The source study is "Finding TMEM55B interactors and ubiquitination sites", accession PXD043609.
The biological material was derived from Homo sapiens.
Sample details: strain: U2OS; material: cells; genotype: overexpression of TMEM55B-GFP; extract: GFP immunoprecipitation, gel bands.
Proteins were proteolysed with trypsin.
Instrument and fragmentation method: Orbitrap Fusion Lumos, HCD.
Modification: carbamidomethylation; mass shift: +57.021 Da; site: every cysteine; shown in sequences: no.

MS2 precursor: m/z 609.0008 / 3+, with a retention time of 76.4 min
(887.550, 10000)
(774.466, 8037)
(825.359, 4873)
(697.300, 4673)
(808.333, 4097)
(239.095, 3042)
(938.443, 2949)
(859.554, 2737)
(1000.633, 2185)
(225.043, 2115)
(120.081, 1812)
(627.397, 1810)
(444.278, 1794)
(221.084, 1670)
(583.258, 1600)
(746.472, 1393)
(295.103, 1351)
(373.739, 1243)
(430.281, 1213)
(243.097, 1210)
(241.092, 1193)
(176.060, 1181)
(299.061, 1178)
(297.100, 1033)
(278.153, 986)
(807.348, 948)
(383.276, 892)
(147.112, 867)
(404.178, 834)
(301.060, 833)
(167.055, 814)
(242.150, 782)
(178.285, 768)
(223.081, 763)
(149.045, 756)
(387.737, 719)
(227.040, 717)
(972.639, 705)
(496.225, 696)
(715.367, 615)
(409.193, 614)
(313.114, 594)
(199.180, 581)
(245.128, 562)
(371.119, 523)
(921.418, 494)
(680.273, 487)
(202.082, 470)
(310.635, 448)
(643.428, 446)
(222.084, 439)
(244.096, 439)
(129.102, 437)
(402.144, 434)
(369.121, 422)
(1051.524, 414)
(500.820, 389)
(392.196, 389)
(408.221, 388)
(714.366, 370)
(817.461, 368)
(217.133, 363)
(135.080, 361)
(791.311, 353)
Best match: LLRPFFLLQNSSMMK
Match probability: 99%
Calculated monoisotopic mass: 1823.9790 Da
Mass error: +0.8 ppm
Bonds covered: 11 of 14
Protein match: Two pore channel protein 2 (TPCN2, Q8NHX9)
Protein positions: 189-203
Species: Homo sapiens
Observed mass: 1823.981 Da
Annotated peaks:
b7 887.550
b6 774.466
y7 825.359
y6 697.300
y7-NH3 808.333
y8 938.443
a7 859.554
b8 1000.633
imm F 120.081
b5 627.397
b7²⁺ 444.278
y5 583.258
a6 746.472
y2 278.153
y7-H2O 807.348
b3 383.276
y1 147.112
y7-H2O²⁺ 404.178
internal-LQ 242.150
b6²⁺ 387.737
a8 972.639
y4 496.225
y3 409.193
a2 199.180
internal-PF 245.128
y8-NH3 921.418
y6-NH3 680.273
internal-NS 202.082
y1-H2O 129.102
y9 1051.524
b8²⁺ 500.820
internal-PFF 392.196
internal-PF-CO 217.133